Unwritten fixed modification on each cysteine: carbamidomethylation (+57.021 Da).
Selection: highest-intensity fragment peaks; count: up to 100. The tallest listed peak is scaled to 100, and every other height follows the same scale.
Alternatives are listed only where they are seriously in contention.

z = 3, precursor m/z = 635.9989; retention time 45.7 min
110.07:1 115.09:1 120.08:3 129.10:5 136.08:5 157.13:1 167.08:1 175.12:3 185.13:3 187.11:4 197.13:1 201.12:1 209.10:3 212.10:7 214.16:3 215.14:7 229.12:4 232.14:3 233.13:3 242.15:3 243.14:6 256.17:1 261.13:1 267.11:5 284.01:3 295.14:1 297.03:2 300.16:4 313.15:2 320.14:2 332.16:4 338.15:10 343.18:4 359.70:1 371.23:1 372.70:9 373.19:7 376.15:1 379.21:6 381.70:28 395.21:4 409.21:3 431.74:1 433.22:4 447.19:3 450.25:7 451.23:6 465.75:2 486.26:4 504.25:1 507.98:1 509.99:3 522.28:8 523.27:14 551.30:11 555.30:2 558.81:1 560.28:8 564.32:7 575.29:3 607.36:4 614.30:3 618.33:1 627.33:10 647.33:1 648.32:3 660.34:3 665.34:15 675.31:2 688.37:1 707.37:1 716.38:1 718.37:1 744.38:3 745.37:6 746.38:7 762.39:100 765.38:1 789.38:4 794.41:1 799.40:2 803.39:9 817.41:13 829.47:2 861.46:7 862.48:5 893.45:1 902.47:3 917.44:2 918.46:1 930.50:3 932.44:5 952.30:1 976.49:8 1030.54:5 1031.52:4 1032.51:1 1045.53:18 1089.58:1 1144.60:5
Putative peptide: LEKDPYALDVPNTAFGR
Conf.: secure, 99%
PTMs: none
Chemical formula: C86H132N22O27
Calculated mass: 1904.9632 Da
Mass error: +6.1 ppm
Share of listed intensity explained: 69%
Source protein: Melanoma inhibitory activity protein 2 (MIA2, Q96PC5)
Residues: 1106-1122
Species: Homo sapiens
Measured neutral mass: 1904.975 Da
Order taken from the database: L1-E2, P5-Y6
Fragment assignments: {"Imm-F": 120.08, "Imm-Y": 136.08, "internal AL-CO": 157.13, "y1": 175.12, "internal AL": 185.13, "internal VP": 197.13, "internal LD-CO": 201.12, "internal PN": 212.10, "a2": 215.14, "internal LD": 229.12, "y2": 232.14, "internal PY-CO": 233.13, "b2": 243.14, "internal PY": 261.13, "internal PNT-H2O": 295.14, "internal ALD": 300.16, "internal PNT": 313.15, "internal PYA": 332.16, "b3": 371.23, "y7-H2O++": 372.70, "y7-NH3++": 373.19, "internal DPY": 376.15, "y3": 379.21, "y7++": 381.70, "b7++": 409.21, "y4-NH3": 433.22, "internal DPYA": 447.19, "y4": 450.25, "b8++": 465.75, "b4": 486.26, "internal KDPY": 504.25, "b9++": 523.27, "y5": 551.30, "internal PYALD": 560.28, "y6-H2O": 647.33, "y6-NH3": 648.32, "y6": 665.34, "y7-H2O": 744.38, "y7-NH3": 745.37, "b6": 746.38, "y7": 762.39, "b7-H2O": 799.40, "b7": 817.41, "y8": 861.46, "b8": 930.50, "y9": 976.49, "b9": 1045.53, "y10": 1089.58, "b10": 1144.60}

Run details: Sample source (organism): Homo sapiens. MS2 fragmentation method: HCD.